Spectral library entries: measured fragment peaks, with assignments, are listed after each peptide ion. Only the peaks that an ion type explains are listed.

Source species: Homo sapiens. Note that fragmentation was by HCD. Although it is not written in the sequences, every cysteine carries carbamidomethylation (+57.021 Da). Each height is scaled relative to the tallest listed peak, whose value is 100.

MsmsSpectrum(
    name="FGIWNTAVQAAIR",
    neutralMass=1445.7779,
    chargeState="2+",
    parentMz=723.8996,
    mz_array=[120.081, 157.134, 159.092, 175.120, 185.129, 205.098, 288.203, 300.173, 301.130, 318.182, 359.241, 406.244, 430.279, 476.267, 504.261, 556.310, 556.801, 558.338, 618.308, 657.407, 702.331, 715.389, 728.444, 829.492, 925.525, 926.511, 943.535, 1111.607, 1112.596, 1129.616],
    intensity_array=[20, 23, 41, 16, 13, 13, 6, 7, 10, 16, 8, 4, 15, 5, 14, 8, 11, 33, 5, 44, 5, 5, 62, 64, 10, 17, 100, 5, 13, 60],
    label=["F immonium", "AI-28 internal", "W immonium", "y1", "AI internal", "b2", "y2", "b3-18", "WN internal", "b3", "y3", "y8-18^2", "y4", "a4", "b4", "y10-18^2", "y10-17^2", "y5", "b5", "y6", "b6-17", "prec-17^2", "y7", "y8", "y9-18", "y9-17", "y9", "y10-18", "y10-17", "y10"]
)
Probability correct: 99%

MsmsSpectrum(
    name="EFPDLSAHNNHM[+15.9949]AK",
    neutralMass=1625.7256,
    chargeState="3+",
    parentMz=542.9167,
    mz_array=[110.072, 120.081, 129.103, 147.114, 185.093, 201.124, 213.088, 218.151, 249.124, 259.109, 277.120, 301.187, 326.171, 365.187, 402.198, 434.200, 450.880, 469.715, 481.235, 484.240, 502.243, 513.236, 537.777, 560.771, 569.777, 595.292, 616.290, 618.288, 618.781, 627.290, 643.818, 666.330, 666.814, 667.306, 675.817, 730.332, 803.391, 867.392, 874.435, 938.434, 961.468, 1025.461],
    intensity_array=[10, 41, 7, 7, 13, 6, 49, 9, 100, 10, 11, 5, 12, 8, 6, 11, 97, 7, 7, 4, 8, 27, 18, 5, 44, 22, 8, 5, 10, 54, 45, 8, 7, 12, 87, 15, 8, 13, 6, 5, 6, 8],
    label=["H immonium", "F immonium", "y1-18", "y1", "PD-28 internal", "y2-17", "PD internal", "y2", "a2", "b2-18", "b2", "y3-64", "PDL internal", "y3", "y7-64^2", "y7^2", "y12^3", "y8^2", "y9-64^2", "PDLSA internal", "y4", "y9^2", "y10-64^2", "y10-18^2", "y10^2", "y11-64^2", "y5", "y11-18^2", "y11-17^2", "y11^2", "y12-64^2", "y6-64", "y12-18^2", "y12-17^2", "y12^2", "y6", "y7-64", "y7", "y8-64", "y8", "y9-64", "y9"]
)
Probability correct: 99%